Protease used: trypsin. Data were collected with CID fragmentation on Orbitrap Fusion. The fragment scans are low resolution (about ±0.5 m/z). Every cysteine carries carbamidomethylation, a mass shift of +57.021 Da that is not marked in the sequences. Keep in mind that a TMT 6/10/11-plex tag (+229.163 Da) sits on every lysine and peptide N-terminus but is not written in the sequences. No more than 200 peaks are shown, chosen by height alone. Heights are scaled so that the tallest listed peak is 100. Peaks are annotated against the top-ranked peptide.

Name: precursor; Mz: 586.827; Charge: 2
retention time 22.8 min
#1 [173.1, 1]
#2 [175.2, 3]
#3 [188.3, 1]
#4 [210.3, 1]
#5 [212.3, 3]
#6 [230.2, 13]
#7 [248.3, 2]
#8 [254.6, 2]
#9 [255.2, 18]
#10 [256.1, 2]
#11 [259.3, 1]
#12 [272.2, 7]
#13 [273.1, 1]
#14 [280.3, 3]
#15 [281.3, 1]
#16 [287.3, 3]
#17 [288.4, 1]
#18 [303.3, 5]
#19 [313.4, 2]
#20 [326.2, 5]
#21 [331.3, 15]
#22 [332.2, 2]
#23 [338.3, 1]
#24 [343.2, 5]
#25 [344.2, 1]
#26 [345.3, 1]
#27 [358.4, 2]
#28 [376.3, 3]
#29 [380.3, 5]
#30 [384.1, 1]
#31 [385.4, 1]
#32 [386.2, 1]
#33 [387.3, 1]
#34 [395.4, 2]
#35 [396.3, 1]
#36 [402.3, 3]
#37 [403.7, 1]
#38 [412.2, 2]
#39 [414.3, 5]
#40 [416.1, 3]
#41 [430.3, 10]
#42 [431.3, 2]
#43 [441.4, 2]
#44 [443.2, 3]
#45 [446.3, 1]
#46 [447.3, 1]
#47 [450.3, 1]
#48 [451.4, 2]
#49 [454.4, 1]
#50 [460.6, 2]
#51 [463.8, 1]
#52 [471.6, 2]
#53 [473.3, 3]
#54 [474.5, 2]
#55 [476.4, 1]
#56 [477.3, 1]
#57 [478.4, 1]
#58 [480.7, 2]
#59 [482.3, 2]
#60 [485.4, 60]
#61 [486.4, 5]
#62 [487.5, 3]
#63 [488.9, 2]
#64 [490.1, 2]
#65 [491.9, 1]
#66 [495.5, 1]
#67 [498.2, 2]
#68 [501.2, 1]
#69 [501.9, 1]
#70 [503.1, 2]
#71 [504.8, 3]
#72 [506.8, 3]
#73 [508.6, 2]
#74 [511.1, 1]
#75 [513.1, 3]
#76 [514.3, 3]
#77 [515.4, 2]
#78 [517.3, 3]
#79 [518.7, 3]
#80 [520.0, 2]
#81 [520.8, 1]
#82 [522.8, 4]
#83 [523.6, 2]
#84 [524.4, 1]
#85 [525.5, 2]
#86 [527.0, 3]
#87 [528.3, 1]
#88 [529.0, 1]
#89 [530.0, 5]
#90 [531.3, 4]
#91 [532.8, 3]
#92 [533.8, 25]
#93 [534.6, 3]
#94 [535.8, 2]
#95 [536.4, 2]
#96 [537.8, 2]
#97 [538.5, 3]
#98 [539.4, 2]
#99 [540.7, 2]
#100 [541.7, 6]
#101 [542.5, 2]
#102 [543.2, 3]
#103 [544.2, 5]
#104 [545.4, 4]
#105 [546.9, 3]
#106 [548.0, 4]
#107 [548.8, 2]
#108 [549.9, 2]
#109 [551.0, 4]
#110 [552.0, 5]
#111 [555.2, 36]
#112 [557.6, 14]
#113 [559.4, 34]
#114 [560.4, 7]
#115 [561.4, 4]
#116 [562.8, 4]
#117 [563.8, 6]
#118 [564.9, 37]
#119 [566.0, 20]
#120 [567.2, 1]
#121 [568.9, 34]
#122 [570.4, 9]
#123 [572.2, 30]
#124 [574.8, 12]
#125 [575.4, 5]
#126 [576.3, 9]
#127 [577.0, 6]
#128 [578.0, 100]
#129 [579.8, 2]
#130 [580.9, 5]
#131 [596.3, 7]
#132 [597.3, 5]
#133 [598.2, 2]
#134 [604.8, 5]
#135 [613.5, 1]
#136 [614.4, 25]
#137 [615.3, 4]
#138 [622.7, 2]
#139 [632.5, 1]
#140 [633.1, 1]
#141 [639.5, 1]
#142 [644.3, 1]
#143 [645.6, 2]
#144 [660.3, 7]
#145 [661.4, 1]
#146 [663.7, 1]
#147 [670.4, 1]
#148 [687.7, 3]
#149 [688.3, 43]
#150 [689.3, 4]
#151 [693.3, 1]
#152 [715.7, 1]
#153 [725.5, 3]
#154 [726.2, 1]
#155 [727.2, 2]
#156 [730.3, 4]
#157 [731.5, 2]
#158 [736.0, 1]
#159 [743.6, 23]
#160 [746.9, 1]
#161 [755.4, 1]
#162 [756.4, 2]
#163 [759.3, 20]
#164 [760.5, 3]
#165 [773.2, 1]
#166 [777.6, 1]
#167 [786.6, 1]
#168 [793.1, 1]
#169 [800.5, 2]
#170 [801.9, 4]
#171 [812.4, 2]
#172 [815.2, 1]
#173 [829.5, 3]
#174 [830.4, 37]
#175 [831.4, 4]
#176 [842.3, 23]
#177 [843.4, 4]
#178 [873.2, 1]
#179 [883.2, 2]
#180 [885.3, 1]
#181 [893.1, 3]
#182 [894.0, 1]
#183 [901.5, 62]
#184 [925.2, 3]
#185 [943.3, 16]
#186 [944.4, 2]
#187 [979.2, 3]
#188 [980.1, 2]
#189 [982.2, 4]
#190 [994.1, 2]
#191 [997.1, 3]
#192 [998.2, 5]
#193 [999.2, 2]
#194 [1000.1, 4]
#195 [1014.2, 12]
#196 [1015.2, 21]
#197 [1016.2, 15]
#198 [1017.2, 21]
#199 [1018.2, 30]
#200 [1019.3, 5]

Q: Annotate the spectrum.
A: 175.2 is y1 +R; 272.2 is y2 +P; 343.2 is y3 +A; 414.3 is y4 +A; 485.4 is y5 +A; 614.4 is y6 +E; 743.6 is y7 +E; 842.3 is y8 +V; 331.3 is b1 +T; 430.3 is b2 +V; 559.4 is b3 +E; 688.3 is b4 +E; 759.3 is b5 +A; 830.4 is b6 +A; 901.5 is b7 +A; 255.2 is y2-NH3; 596.3 is y6-H2O; 725.5 is y7-H2O; 412.2 is b2-H2O; 303.3 is a1; 402.3 is a2; 531.3 is a3; 578.0 is p-H2O^2; 431.3 is b2 M+1; 486.4 is y5 M+1; 560.4 is b3 M+1; 615.3 is y6 M+1; 689.3 is b4 M+1; 760.5 is b5 M+1; 831.4 is b6 M+1; 843.4 is y8 M+1

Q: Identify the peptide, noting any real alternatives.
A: {"TVEEAAAPR": "firm, 99%"}

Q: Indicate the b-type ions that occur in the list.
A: b1, b2, b3, b4, b5, b6 and b7.